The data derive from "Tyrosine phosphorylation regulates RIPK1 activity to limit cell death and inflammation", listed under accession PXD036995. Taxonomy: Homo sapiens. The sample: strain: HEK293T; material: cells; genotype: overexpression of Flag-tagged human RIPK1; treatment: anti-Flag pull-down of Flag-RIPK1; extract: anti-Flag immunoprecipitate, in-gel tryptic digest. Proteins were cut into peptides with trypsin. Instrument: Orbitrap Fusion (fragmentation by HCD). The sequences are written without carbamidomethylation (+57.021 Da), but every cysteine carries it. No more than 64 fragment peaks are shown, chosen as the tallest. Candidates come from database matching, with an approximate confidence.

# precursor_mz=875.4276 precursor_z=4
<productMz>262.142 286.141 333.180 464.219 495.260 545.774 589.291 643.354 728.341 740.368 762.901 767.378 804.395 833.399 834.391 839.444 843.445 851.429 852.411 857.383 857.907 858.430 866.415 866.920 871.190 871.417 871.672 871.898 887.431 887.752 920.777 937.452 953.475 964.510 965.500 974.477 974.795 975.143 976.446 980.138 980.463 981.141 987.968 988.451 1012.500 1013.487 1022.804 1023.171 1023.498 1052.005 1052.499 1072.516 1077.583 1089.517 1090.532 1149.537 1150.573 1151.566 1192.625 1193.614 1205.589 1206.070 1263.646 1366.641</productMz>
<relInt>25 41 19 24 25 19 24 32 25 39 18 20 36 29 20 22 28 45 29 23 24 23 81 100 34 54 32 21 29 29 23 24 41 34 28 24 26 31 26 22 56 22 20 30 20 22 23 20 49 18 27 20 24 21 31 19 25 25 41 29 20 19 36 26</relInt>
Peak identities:
262.142	y2
286.141	b3
333.180	y3
464.219	y4
545.774	y9^2+
589.291	y10^2+
728.341	y12^2+
740.368	y6
762.901	b14^2+
839.444	y7
887.431	b23^3+
953.475	y8
965.500	b17^2+
974.795	b25^3+
976.446	b9
980.138	y25^3+
987.968	y16^2+
1012.500	b26^3+
1052.005	y17^2+
1052.499	y17^2+ iso1
1072.516	b10-NH3
1089.517	b10
1090.532	y9
1205.589	y20^2+
Likeliest peptide: GIDFKEDGNILGHKLEYNYN[+0.9840]SHNVYIMADK
Assignment confidence: 80%
Other contenders: GIDFKEDGNILGHKLEYN[+0.9840]YNSHNVYIMADK (15%)
Species: Aequorea victoria